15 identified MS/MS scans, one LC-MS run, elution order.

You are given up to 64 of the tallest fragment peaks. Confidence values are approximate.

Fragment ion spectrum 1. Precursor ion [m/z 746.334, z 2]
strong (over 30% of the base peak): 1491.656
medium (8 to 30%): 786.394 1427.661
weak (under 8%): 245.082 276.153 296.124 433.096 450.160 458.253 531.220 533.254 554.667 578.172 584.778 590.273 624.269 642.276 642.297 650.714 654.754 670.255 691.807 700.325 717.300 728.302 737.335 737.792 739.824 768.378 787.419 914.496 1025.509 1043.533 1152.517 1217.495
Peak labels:
mz,ion
276.153,y2 +EK
533.254,y5 +AGE
590.273,y6 +G
786.394,y8 +PV
914.496,y9 +K
1043.533,y10 +E
578.172,b5
768.378,y8-H2O
1025.509,y10-H2O
737.335,p-H2O 2+
1491.656,p
Matches:
1. M[Oxidation]GDEEKPVGAGEEK (highly likely)

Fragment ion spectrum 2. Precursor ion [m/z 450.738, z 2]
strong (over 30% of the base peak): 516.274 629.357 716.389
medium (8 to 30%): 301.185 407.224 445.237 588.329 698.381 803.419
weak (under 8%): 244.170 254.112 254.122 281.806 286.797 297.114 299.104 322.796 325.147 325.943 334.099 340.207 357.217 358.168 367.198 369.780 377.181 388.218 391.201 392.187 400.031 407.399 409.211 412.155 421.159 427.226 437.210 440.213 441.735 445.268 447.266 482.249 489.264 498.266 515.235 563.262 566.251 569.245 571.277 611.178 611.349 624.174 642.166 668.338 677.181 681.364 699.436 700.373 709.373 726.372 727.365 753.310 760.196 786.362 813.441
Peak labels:
mz,ion
301.185,y3 +GPK
388.218,y4 +S
445.237,y5 +G
516.274,y6 +A
629.357,y7 +L
716.389,y8 +S
813.441,y9 +P
407.224,y9 2+
427.226,y5-H2O
498.266,y6-H2O
611.349,y7-H2O
698.381,y8-H2O
254.112,b3-H2O
367.198,b4-H2O
441.735,p-H2O 2+
Matches:
1. SPSLAGSGPK (almost certain)

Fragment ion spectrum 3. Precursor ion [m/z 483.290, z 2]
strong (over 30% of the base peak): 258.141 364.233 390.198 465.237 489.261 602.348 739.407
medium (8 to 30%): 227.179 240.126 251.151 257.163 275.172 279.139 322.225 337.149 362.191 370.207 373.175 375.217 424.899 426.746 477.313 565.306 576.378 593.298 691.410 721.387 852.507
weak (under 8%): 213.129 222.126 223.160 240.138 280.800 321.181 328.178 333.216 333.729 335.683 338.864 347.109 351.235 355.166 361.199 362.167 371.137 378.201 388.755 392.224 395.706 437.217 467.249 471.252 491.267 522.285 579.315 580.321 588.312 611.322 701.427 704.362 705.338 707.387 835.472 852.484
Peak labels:
mz,ion
275.172,y2 +QK
390.198,y3 +D
489.261,y4 +V
602.348,y5 +L
739.407,y6 +H
370.207,y6 2+
852.484,y7 +I
426.746,y7 2+
227.179,b2 +II
364.233,b3 +H
477.313,b4 +L
576.378,b5 +V
691.410,b6 +D
258.141,y2-NH3
373.175,y3-NH3
471.252,y4-H2O
721.387,y6-H2O
361.199,y6-H2O 2+
835.472,y7-NH3
251.151,int IH
Matches:
1. IIHLVDQK (almost certain)

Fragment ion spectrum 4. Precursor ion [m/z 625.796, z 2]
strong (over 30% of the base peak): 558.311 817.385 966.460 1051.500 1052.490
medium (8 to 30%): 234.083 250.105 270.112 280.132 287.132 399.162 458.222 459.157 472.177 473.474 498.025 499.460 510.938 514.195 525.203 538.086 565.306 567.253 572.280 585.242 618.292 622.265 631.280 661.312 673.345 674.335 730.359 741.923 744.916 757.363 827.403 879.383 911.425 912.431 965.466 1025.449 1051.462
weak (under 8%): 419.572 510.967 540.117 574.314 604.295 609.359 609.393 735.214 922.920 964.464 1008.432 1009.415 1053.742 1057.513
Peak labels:
mz,ion
558.311,y4
673.345,y5 +D
730.359,y6 +G
817.385,y7 +S
964.464,y8 +F
1051.500,y9 +S
287.132,b3 +AQS
270.112,b3-NH3
Matches:
1. AQSFSGDFVHR (almost certain)

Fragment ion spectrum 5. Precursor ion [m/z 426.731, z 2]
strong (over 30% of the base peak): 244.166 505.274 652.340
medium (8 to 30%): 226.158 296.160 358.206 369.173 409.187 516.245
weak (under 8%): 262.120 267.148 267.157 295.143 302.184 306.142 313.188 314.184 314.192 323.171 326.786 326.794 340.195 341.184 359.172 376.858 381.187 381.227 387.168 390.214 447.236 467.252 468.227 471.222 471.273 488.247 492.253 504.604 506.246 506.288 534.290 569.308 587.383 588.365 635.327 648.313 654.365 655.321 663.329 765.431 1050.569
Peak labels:
mz,ion
244.166,y2 +PK
381.227,y3 +H
652.340,y6 +SPS
765.431,y7 +L
635.327,y6-NH3
Matches:
1. SLSPSHPK (highly likely)

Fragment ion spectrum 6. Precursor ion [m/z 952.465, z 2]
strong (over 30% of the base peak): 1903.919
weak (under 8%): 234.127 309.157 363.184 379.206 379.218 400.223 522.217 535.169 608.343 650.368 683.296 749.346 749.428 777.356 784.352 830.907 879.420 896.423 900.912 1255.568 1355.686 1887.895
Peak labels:
mz,ion
683.296,y6
784.352,y7 +T
379.206,b3 +LHQ
650.368,b6 +TGI
749.428,b7 +V
879.420,b16 2+
522.217,y4-NH3
1903.919,p
Matches:
1. LHQTGIVNAWTSGNYDK (highly likely)

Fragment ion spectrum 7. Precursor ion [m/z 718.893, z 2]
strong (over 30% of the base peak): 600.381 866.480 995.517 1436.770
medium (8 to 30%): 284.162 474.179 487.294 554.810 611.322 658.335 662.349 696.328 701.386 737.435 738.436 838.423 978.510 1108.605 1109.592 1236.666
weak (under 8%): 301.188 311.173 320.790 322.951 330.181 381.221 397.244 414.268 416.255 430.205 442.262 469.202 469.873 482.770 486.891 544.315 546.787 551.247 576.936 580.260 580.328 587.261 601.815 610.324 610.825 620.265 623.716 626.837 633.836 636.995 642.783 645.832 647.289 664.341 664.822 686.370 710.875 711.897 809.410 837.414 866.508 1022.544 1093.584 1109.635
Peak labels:
mz,ion
416.255,y3 +QLR
487.294,y4 +A
600.381,y5 +L
737.435,y6 +H
866.480,y7 +E
995.517,y8 +E
1108.605,y9 +L
554.810,y9 2+
1236.666,y10 +Q
662.349,y11 2+ +S
442.262,b4
837.414,b7 +EEH
978.510,y8-NH3
610.324,y10-NH3 2+
311.173,b3-H2O
301.188,a3
414.268,a4
809.410,a7
1436.770,p
Matches:
1. LSQLEEHLAQLR (almost certain)

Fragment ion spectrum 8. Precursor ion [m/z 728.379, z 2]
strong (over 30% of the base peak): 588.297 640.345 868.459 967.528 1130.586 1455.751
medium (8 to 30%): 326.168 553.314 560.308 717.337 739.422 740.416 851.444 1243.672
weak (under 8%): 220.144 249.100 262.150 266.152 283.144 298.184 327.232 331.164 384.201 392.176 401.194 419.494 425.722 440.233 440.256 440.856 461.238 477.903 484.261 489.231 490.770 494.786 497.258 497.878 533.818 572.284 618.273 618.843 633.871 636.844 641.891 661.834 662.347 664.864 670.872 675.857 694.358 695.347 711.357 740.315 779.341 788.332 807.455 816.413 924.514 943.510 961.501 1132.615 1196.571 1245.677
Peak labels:
mz,ion
440.233,y3 +HQR
553.314,y4 +I
640.345,y5 +S
739.422,y6 +V
868.459,y7 +E
967.528,y8 +V
484.261,y8 2+
1130.586,y9 +Y
1243.672,y10 +I
670.872,y11 2+ +P
326.168,b3 +DPI
489.231,b4 +Y
588.297,b5 +V
717.337,b6 +E
816.413,b7 +V
851.444,y7-NH3
425.722,y7-H2O 2+
662.347,y11-NH3 2+
461.238,a4
1455.751,p
392.176,int YVE
Matches:
1. DPIYVEVSIHQR (almost certain)

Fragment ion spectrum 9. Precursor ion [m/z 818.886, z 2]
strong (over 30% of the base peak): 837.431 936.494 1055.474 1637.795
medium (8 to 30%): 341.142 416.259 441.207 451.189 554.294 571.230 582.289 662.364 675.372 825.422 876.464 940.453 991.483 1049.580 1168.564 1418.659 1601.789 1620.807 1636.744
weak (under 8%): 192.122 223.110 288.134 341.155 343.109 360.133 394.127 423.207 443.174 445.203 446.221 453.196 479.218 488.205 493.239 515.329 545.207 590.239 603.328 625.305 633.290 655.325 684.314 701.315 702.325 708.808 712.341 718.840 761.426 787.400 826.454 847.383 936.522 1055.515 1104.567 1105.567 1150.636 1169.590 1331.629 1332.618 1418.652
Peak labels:
mz,ion
416.259,y3 +LQR
515.329,y4 +V
662.364,y5 +M[Oxidation]
825.422,y6 +Y
940.453,y7 +D
1055.474,y8 +D
1168.564,y9 +I
1331.629,y10 +Y
1418.659,y11 +S
582.289,b5
761.426,y6-CH4SO
991.483,y8-CH4SO
1104.567,y9-CH4SO
701.315,y11-NH3 2+
288.134,b3-H2O
554.294,a5
394.127,int DDY
1105.567,y9-CH4SO iso1
Matches:
1. FASYIDDYM[Oxidation]VLQR (almost certain)
Probably co-isolated: AGTEETIVYADIDLK (2+, m/z 819.41): b7 702.325, y7 837.431, y9 1049.580, y10 1150.636

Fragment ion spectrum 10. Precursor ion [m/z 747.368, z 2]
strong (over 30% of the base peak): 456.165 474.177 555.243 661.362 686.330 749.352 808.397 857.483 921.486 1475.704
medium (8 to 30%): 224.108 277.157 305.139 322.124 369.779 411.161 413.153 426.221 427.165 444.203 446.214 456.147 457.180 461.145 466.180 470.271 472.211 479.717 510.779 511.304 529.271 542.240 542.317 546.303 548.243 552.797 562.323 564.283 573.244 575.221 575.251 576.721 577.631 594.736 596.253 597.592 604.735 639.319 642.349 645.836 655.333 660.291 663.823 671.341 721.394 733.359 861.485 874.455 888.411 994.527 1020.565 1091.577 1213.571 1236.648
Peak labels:
mz,ion
661.362,y6
808.397,y7 +M[Oxidation]
921.486,y8 +I
1020.565,y9 +V
510.779,y9 2+
1091.577,y10 +A
546.303,y10 2+
474.177,b5
573.244,b6 +V
686.330,b7 +I
857.483,y8-CH4SO
456.165,b5-H2O
555.243,b6-H2O
Matches:
1. EGTDAVIM[Oxidation]MLQAAK (highly likely)

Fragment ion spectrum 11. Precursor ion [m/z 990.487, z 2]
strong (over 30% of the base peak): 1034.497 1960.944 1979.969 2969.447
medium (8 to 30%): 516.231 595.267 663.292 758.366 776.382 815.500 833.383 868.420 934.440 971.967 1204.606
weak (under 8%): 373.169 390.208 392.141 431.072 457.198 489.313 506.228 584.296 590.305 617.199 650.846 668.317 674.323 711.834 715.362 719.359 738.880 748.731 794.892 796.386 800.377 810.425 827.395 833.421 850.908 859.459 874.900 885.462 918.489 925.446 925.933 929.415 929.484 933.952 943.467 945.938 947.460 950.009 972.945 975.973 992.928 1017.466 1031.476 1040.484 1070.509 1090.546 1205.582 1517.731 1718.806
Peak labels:
mz,ion
590.305,y5
719.359,y6 +E
947.460,y8 +LD
1034.497,y9 +S
1204.606,y11 +GI
933.952,y17 2+
390.208,b3 +LFE
663.292,b6 +DGT
776.382,b7 +L
373.169,y3-NH3
1017.466,y9-NH3
650.846,y12-NH3 2+
925.446,y17-NH3 2+
758.366,b7-H2O
1979.969,p
Matches:
1. LFEDGTLGISLDETVNEK (highly likely)

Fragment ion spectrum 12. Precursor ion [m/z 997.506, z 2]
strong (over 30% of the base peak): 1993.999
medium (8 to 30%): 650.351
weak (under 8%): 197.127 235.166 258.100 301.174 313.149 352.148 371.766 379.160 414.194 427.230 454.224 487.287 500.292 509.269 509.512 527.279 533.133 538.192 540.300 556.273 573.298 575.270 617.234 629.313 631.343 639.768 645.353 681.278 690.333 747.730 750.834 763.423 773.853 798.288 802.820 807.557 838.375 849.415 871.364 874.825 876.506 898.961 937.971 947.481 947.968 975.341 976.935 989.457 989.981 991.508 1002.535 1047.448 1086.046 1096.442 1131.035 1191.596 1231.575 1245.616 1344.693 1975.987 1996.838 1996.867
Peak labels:
mz,ion
487.287,y5
650.351,y6 +Y
763.423,y7 +L
876.506,y8 +L
1191.596,y11 +EDA
414.194,b4
527.279,b5 +L
1047.448,b9
1231.575,b11 +AL
1344.693,b12 +L
937.971,y17-H2O 2+
509.269,b5-H2O
1993.999,p
Matches:
1. TPQSLFEEDALLYGPVSK (highly likely)

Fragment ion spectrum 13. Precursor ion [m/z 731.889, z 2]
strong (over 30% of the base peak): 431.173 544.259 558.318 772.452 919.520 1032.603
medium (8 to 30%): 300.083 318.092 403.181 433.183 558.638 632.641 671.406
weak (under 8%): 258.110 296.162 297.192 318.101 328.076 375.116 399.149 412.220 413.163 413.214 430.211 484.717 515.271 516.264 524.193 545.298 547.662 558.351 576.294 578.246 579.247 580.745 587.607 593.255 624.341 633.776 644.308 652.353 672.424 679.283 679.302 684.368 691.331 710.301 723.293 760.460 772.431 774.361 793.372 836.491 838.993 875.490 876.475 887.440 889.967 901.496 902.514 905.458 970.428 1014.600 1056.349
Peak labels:
mz,ion
558.318,y5
671.406,y6 +L
772.452,y7 +T
919.520,y8 +F
1032.603,y9 +L
318.092,b3 +DSD
431.173,b4 +I
544.259,b5 +L
691.331,b6 +F
905.458,b8 +TL
1014.600,y9-H2O
300.083,b3-H2O
413.163,b4-H2O
774.361,b7-H2O
887.440,b8-H2O
403.181,a4
516.264,a5
412.220,int PNLS
Matches:
1. DSDILFTLPNLSK (almost certain)

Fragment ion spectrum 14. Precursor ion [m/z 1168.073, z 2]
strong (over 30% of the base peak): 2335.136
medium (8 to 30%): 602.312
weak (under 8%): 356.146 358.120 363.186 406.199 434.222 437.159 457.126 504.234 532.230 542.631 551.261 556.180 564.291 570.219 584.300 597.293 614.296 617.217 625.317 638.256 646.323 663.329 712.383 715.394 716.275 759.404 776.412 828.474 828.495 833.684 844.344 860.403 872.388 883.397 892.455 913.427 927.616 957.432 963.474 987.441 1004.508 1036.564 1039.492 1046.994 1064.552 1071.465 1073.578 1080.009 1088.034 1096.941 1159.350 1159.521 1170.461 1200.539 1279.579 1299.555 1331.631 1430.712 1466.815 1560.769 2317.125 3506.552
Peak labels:
mz,ion
363.186,y3 +SEK
434.222,y4 +A
602.312,y6 +PA
715.394,y7 +I
828.474,y8 +L
1331.631,y12
1430.712,y13 +V
406.199,b3 +IYE
663.329,b6 +GSI
776.412,b7 +L
1279.579,b11
584.300,y6-H2O
532.230,b5-H2O
Matches:
1. IYEGSILEVDC[Carbamidomethyl]DILIPAASEK (highly likely)

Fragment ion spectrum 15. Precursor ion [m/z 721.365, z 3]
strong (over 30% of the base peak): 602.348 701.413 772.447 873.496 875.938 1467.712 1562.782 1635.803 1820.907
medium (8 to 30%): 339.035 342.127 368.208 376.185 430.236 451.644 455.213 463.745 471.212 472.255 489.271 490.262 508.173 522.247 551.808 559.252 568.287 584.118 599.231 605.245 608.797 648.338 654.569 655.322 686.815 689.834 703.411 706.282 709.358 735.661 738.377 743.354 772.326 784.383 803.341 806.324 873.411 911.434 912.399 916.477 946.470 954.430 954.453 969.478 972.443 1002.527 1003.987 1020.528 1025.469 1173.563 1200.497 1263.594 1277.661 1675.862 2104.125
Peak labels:
mz,ion
489.271,y4
602.348,y5 +L
701.413,y6 +V
772.447,y7 +A
873.496,y8 +T
1020.528,y9 +M[Oxidation]
1277.661,y12 +SAV
772.326,b7
972.443,b9 +LS
1002.527,y9-H2O
954.430,b9-H2O
1025.469,b10-H2O
342.127,int PDE
655.322,int PDELLS
Matches:
1. DTTPDELLSAVM[Oxidation]TAVLQDVK (highly likely)

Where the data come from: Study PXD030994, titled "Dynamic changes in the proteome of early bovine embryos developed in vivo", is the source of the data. The biological source of the sample is Bos taurus. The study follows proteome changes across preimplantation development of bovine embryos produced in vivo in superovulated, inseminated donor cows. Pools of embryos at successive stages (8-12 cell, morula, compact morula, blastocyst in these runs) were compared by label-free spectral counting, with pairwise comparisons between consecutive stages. Sample details: strain: Holstein (donor dams); material: pooled embryos; setting: developed in vivo; time: blastocyst. Protease for the digest: trypsin. MS used: timsTOF Pro.